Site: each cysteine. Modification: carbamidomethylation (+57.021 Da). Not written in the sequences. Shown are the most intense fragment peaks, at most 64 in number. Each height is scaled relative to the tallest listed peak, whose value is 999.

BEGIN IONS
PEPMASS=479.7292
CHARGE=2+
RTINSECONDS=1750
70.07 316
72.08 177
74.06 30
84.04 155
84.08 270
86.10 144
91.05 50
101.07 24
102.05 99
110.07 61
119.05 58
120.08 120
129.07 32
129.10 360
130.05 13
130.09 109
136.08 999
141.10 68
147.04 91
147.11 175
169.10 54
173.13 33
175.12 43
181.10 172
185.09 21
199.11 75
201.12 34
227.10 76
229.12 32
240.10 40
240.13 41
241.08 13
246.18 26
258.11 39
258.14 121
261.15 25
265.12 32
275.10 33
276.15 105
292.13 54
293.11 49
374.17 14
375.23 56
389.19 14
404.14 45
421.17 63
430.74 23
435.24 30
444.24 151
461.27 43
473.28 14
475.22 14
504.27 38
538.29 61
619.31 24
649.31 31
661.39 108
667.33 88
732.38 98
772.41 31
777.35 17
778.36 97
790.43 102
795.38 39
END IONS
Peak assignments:
136.08: imm. Y
129.10: y1-H2O+
84.08: imm. K-NH3
72.08: imm. V
147.11: y1+
84.04: imm. E-H2O
258.14: y2-H2O+
130.09: y1-NH3+
276.15: y2+
102.05: imm. E
778.36: y6-NH3+
667.33: y5+
421.17: b3+
538.29: y4+
292.13: b2+
404.14: b3-NH3+
795.38: y6+
275.10: b2-NH3+
649.31: y5-H2O+
101.07: imm. Q
389.19: y6-H2O++
Rank 1: YQEYVEK (confidence 99%)
Modifications: none; Chemical formula: C44H63N9O15; Calculated mass: 957.4444 Da; Error: -0.5 ppm; Explained intensity: 55%; Cleavages seen: 5 of 6; Protein's organism: Mytilus edulis; Neutral mass: 957.444 Da; Residues the ladder does not order: Y4-V5

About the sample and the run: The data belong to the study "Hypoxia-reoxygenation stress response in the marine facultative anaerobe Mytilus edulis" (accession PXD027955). In terms of species, the sample is from Mytilus edulis. Protease: trypsin. The mass spectrometer was Q Exactive.